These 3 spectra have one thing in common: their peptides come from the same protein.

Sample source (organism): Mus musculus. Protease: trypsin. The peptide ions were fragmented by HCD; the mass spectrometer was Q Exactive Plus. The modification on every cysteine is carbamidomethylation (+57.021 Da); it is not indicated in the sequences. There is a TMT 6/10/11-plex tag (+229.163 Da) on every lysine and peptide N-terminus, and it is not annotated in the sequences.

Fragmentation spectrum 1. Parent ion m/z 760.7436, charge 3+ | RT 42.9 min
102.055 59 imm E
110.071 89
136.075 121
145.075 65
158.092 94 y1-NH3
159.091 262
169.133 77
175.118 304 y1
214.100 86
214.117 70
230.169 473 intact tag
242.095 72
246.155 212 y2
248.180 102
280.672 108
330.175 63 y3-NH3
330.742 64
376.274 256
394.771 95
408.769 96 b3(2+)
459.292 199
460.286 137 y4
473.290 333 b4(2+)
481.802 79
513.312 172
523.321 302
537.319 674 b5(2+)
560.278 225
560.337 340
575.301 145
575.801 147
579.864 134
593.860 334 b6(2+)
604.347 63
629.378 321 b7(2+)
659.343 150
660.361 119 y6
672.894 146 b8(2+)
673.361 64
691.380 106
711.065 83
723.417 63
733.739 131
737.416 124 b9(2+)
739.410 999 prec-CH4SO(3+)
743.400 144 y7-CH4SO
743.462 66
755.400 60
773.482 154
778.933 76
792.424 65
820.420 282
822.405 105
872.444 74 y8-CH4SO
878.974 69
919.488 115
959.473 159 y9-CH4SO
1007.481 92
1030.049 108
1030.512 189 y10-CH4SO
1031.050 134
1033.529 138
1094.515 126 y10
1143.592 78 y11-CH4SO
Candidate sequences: {"KTQEQLASEM[Oxidation]AELTAR": "99%"}

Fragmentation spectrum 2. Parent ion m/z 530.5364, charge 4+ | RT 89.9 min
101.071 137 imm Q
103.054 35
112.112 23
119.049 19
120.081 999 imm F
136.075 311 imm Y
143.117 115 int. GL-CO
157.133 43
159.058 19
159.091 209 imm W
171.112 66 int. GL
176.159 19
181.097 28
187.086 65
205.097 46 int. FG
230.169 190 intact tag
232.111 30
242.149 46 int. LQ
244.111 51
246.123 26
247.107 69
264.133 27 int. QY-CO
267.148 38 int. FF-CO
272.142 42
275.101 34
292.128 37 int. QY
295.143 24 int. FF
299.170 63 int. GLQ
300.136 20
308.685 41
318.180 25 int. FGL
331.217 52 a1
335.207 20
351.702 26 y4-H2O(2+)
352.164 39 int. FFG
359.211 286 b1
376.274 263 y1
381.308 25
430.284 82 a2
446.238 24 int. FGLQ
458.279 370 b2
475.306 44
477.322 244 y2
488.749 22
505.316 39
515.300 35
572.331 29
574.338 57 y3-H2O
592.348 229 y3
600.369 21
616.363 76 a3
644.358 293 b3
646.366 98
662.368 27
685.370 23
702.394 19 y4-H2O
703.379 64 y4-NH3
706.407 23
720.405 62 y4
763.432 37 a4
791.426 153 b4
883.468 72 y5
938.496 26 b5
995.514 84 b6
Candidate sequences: {"EVWFFGLQYQDTK": "99%"}

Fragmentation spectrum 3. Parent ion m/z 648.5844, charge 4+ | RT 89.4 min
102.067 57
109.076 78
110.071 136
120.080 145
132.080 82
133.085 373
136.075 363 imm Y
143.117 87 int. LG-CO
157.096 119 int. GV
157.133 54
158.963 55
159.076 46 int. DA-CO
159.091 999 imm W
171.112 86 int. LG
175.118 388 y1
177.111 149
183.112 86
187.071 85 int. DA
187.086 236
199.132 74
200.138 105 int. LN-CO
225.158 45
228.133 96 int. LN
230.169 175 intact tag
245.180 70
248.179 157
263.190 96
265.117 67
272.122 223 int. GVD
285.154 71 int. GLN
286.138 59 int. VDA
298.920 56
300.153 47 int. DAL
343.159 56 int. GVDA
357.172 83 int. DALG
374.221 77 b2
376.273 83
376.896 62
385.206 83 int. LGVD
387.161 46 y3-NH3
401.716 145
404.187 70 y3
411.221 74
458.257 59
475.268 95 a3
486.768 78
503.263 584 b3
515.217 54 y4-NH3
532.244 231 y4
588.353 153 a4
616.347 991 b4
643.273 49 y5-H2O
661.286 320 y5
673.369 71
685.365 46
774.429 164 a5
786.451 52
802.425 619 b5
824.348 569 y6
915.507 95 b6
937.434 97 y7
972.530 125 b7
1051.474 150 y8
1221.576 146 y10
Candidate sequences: {"GSELWLGVDALGLNIYEQNDR": "99%"}

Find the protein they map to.
Moesin (Msn, P26041).

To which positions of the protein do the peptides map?
EVWFFGLQYQDTK (41-53), GSELWLGVDALGLNIYEQNDR (213-233), KTQEQLASEMAELTAR (412-427).

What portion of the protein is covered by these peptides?
covered=50; length=577 residues; coverage=9%